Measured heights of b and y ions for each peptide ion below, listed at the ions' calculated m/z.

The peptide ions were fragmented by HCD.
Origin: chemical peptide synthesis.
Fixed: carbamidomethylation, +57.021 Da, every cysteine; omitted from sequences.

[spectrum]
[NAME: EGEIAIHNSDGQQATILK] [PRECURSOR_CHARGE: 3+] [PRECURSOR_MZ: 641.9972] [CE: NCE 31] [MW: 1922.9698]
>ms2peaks
147.113:63% y1
187.071:31% b2
187.144:9% y3(2+)
260.197:57% y2
316.114:27% b3
337.216:1% y6(2+)
373.281:18% y3
401.245:1% y7(2+)
474.329:39% y4
476.230:9% b9(2+)
533.744:1% b10(2+)
545.366:66% y5
562.254:7% b11(2+)
613.319:4% b6
656.336:100% y12(2+)
673.424:45% y6
690.313:1% b13(2+)
712.878:14% y13(2+)
725.831:1% b14(2+)
748.397:56% y14(2+)
750.378:5% b7
776.355:3% b15(2+)
801.483:4% y7
804.939:12% y15(2+)
858.504:16% y8
864.421:5% b8
869.460:7% y16(2+)
897.971:4% y17(2+)
973.531:9% y9
1060.563:22% y10
1066.480:2% b10
1123.501:5% b11
1174.606:23% y11
1251.560:1% b12
1311.665:2% y12
1379.619:1% b13
1424.749:1% y13

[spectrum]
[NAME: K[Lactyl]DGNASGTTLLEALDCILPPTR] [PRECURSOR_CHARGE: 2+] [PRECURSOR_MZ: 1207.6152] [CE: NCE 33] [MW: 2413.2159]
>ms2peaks
175.119:6% y1
276.167:1% y2
316.150:9% b2
373.172:4% b3
373.219:7% y3
470.272:100% y4
487.215:8% b4
558.252:12% b5
583.356:14% y5
645.284:2% b6
696.440:4% y6
702.305:2% b7
803.353:1% b8
904.401:1% b9
971.498:1% y8
1017.485:2% b10
1130.569:1% b11
1259.611:1% b12
1330.649:1% b13
1443.733:1% b14
1558.760:1% b15
1769.947:4% y16

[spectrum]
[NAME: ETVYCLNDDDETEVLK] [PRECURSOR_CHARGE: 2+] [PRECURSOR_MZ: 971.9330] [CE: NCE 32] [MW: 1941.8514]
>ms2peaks
147.113:42% y1
231.098:57% b2
260.197:55% y2
330.166:100% b3
359.265:34% y3
488.308:19% y4
532.243:2% y9(2+)
589.356:40% y5
645.807:2% y11(2+)
653.260:11% b5
718.398:26% y6
725.822:15% y12(2+)
807.354:22% y13(2+)
833.425:26% y7
907.412:5% y15(2+)
948.452:35% y8
1063.479:43% y9
1110.441:1% b9
1177.522:100% y10
1225.468:2% b10
1290.606:79% y11
1354.510:1% b11
1450.637:51% y12
1613.700:46% y13
1712.768:2% y14

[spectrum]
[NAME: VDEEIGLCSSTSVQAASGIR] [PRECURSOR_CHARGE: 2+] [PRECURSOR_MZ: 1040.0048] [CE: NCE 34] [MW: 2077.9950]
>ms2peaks
175.119:40% y1
215.103:21% b2
344.145:22% b3
432.257:17% y4
473.188:40% b4
503.294:17% y5
574.331:29% y6
702.389:28% y7
801.458:13% y8
888.490:27% y9
989.537:12% y10
1076.569:31% y11
1163.601:47% y12
1323.632:95% y13
1436.716:24% y14
1493.738:100% y15
1606.822:15% y16

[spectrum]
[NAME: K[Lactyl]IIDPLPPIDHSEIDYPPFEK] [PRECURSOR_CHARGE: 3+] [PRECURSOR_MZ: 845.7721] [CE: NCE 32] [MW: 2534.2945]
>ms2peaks
147.113:6% y1
276.155:6% y2
314.207:62% b2
423.224:25% y3
427.292:26% b3
520.277:12% y4
542.318:10% b4
569.277:1% y9(2+)
617.329:35% y5
656.369:1% b11(2+)
752.455:5% b6
764.406:1% b13(2+)
780.393:34% y6
795.378:2% y13(2+)
843.904:8% y14(2+)
892.430:100% y15(2+)
895.420:2% y7
948.973:2% y16(2+)
997.499:6% y17(2+)
1008.504:2% y8
1008.520:2% b17(2+)
1055.012:9% y18(2+)
1111.554:8% y19(2+)
1137.546:4% y9
1168.096:5% y20(2+)
1224.578:2% y10
1361.637:6% y11
1476.664:4% y12
1783.854:7% y15
1993.991:1% y17

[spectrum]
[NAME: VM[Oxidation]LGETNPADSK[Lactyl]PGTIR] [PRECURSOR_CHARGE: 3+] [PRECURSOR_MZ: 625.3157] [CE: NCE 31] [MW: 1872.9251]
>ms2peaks
175.119:14% y1
247.111:12% b2
272.166:25% y5(2+)
288.203:1% y2
360.195:4% b3
372.224:2% y6(2+)
389.251:2% y3
415.740:1% y7(2+)
417.217:2% b4
446.272:4% y4
473.254:1% y8(2+)
543.325:100% y5
546.259:6% b5
557.299:10% y10(2+)
647.307:4% b6
666.311:1% b12(2+)
743.348:5% b14(2+)
743.441:4% y6
761.350:35% b7
830.473:18% y7
858.403:1% b8
929.440:3% b9
945.500:35% y8
1016.537:5% y9
1044.467:4% b10
1113.590:5% y10
1131.499:2% b11
1328.680:1% y12
1331.615:1% b12

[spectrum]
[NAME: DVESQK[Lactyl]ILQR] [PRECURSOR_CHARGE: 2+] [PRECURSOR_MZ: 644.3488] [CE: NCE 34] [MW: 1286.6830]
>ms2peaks
175.119:100% y1
215.103:15% b2
303.178:27% y2
344.145:3% b3
416.262:13% y3
529.346:10% y4
729.462:7% y5
944.552:4% y7

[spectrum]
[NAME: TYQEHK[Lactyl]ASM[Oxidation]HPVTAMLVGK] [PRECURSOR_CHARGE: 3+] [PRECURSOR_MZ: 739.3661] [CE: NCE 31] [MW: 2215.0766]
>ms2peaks
147.113:35% y1
152.105:1% y3(2+)
204.134:100% y2
265.118:18% b2
303.203:47% y3
393.177:17% b3
416.287:10% y4
458.270:30% y9(2+)
465.719:2% b7(2+)
522.219:5% b4
526.800:5% y10(2+)
547.327:6% y5
582.753:1% b9(2+)
618.364:6% y6
643.833:5% y12(2+)
651.283:16% b10(2+)
659.278:11% b5
679.352:5% y13(2+)
719.412:35% y7
749.343:3% b12(2+)
779.410:15% y14(2+)
799.867:10% b13(2+)
818.480:8% y8
835.386:10% b14(2+)
847.939:13% y15(2+)
859.394:7% b6
900.906:30% b15(2+)
912.461:5% y16(2+)
915.533:60% y9
930.432:7% b7
957.448:16% b16(2+)
1006.982:3% b17(2+)
1017.464:8% b8
1035.493:4% b18(2+)
1052.592:4% y10
1164.499:9% b9
1286.660:1% y12
1301.558:11% b10
1357.697:2% y13

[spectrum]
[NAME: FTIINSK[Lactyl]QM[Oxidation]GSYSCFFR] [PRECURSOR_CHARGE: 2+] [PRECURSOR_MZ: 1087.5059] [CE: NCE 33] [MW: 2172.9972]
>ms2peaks
175.119:100% y1
249.123:59% b2
322.187:44% y2
469.256:35% y3
1023.435:48% y8